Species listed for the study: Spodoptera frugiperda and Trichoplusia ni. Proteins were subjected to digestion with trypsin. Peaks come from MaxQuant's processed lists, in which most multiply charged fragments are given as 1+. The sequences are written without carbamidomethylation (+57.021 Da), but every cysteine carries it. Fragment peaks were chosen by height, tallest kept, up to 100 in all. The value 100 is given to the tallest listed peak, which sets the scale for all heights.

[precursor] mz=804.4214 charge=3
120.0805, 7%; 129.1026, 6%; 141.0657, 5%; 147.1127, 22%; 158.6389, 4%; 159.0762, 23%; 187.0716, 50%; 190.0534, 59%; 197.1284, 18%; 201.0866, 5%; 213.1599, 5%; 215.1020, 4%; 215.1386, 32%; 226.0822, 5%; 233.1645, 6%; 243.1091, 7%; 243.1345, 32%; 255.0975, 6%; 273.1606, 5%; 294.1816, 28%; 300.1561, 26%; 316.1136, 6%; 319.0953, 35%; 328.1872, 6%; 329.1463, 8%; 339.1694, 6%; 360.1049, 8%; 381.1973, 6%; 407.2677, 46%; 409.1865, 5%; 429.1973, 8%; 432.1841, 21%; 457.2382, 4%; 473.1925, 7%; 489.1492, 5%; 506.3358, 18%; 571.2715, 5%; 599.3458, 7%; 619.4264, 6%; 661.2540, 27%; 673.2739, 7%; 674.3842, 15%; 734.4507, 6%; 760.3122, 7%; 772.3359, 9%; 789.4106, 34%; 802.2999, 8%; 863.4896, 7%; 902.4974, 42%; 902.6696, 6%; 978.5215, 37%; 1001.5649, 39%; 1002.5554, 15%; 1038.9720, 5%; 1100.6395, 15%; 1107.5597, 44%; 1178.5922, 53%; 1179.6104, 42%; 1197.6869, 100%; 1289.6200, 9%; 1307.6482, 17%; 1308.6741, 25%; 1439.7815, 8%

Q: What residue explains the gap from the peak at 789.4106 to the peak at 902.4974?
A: It works out to 113.0868, which fits leucine or isoleucine (L/I) (residue mass 113.0841).

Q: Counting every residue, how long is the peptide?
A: 22 residues in total.

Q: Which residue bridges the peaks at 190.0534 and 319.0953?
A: The two peaks differ by 129.0419; this matches glutamate (E), residue mass 129.0426.

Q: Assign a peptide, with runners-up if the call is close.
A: {"(ac)-M(ox)ELNDVIVNQPVVIDNGSGVIK": "near certain"}

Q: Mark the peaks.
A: y1 147.1127; y7 674.3842; y8 789.4106; y9 902.4974; y10 1001.5649; y11 1100.6395; y12 1197.6869; y12^2+ 599.3458; y14 1439.7815; b1 190.0534; b2 319.0953; b3 432.1841; b5 661.2540; b6 760.3122; y1-H2O 129.1026; b2-CH4SO 255.0975; int DVI 328.1872; int NDV 329.1463

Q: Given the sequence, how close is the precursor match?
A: The expected m/z is 804.4211, making the error +0.4 ppm.

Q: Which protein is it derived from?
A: Beta-centractin (LOC118278720, A0A9R0F3Y1, Spodoptera frugiperda), residues 1 to 22; the same sequence is also encoded elsewhere (other genes: 2).

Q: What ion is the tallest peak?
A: The m/z 1197.6869 peak is y12, meaning the last 12 residues (PVVIDNGSGVIK), charge 1+.